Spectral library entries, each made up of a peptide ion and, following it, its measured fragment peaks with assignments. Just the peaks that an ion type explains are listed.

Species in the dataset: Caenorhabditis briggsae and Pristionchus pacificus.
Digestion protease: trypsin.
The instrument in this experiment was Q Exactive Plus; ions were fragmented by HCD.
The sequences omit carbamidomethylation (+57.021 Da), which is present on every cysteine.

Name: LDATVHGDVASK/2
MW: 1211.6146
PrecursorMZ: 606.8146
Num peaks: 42
84.08 20 imm(K-17)
86.10 36 imm(L/I)
110.07 14 imm(H)
129.10 35 y1-18
130.09 18 y1-17
147.11 42 y1
201.12 18 a2
216.13 7 y2-18
229.12 48 b2
234.15 48 y2
272.12 10 internal-GDV
300.16 22 b3
305.18 15 y3
357.18 29 y7^2
373.17 5 internal-DVAS
373.21 5 a4
383.19 29 b4-18
401.20 23 b4
404.25 26 y4
406.72 18 y8^2
457.24 25 y9^2
482.26 12 b5-18
483.75 12 y10-18^2
492.76 79 y10^2
500.27 8 b5
550.27 46 y11^2
576.30 50 y6
597.81 33 prec-18^2
609.33 8 a6
619.32 5 b6-18
637.33 15 b6
695.35 7 y7-18
713.36 100 y7
809.38 18 b8
812.43 33 y8
908.45 14 b9
913.47 20 y9
979.48 18 b10
984.52 20 y10
1048.50 7 b11-18
1066.51 8 b11
1099.53 9 y11
Certainty: 99%

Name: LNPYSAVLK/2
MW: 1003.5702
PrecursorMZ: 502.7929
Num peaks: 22
70.07 100 imm(P)
72.08 50 imm(V)
84.08 3 imm(K-17)
86.10 58 imm(L/I)
129.10 5 y1-18
130.09 3 y1-17
136.08 2 imm(Y)
147.11 9 y1
171.11 17 internal-AV
200.14 9 a2
211.11 17 b2-17
228.13 25 b2
233.13 6 internal-PY-28
260.20 3 y2
261.12 2 internal-PY
389.23 43 y7^2
419.19 4 internal-PYSA
517.33 7 y5
518.26 6 internal-PYSAV
631.34 3 internal-PYSAVL
680.40 5 y6
777.45 39 y7
Certainty: 99%

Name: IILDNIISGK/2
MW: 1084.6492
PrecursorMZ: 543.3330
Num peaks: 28
84.08 2 imm(K-17)
86.10 100 imm(L/I)
129.10 3 y1-18
130.09 2 y1-17
147.11 1 y1
199.18 75 a2
201.12 3 internal-IS
204.13 2 y2
227.18 30 b2
228.14 1 internal-NI
229.12 1 internal-LD
291.17 10 y3
340.26 1 b3
341.22 1 internal-NII
343.16 3 internal-LDN
404.25 7 y4
428.25 3 internal-NIIS
430.25 1 y8^2
456.25 6 internal-ILDN
517.33 2 y5
552.30 1 b5-17
569.33 2 b5
631.38 5 y6
728.39 1 y7-18
746.40 12 y7
841.48 1 y8-18
859.49 53 y8
972.57 7 y9
Certainty: 99%

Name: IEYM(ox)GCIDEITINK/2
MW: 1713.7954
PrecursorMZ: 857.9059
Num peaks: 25
129.10 23 y1-18
136.08 40 imm(Y)
147.11 19 y1
215.14 50 a2
243.13 83 b2
244.13 17 y2-17
261.16 82 y2
311.11 40 internal-YM(ox)
374.24 26 y3
406.20 35 b3
475.29 66 y4
553.23 16 b4
588.38 13 y5
655.31 11 y11^2
717.41 15 y6
736.84 67 y12^2
825.91 20 prec-64^2
832.44 42 y7
945.53 28 y8
998.40 9 b8
1105.56 16 y9
1162.58 100 y10
1245.62 8 y11-64
1309.62 23 y11
1472.68 18 y12
Certainty: 99%